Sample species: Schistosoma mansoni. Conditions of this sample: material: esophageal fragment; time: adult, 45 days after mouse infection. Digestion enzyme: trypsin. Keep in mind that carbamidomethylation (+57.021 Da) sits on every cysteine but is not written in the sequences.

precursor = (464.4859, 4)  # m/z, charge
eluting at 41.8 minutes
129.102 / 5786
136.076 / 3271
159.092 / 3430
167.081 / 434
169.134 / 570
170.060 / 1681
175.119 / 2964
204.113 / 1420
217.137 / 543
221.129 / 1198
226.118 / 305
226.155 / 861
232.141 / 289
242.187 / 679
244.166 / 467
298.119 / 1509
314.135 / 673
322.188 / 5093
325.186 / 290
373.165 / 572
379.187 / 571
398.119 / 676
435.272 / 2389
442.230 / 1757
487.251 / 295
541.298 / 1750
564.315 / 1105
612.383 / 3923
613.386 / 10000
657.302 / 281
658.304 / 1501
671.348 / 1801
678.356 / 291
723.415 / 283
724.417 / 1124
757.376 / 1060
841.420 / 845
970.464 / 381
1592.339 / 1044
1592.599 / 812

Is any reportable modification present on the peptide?
No.

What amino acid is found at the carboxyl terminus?
It is arginine (R).

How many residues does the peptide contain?
It has 15 residues.

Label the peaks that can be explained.
- y2, 322.188
- Imm-Y, 136.076
- y1, 175.119
- y3, 435.272
- b4, 442.230
- b5, 541.298
- y4, 564.315
- b7, 757.376
- b2, 226.155
- y6, 841.420
- internal PTD, 314.135
- b7 2+, 379.187
- y7, 970.464
- y5, 678.356

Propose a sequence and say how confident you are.
KPTDVTDKEYNELFR
Match confidence: 99%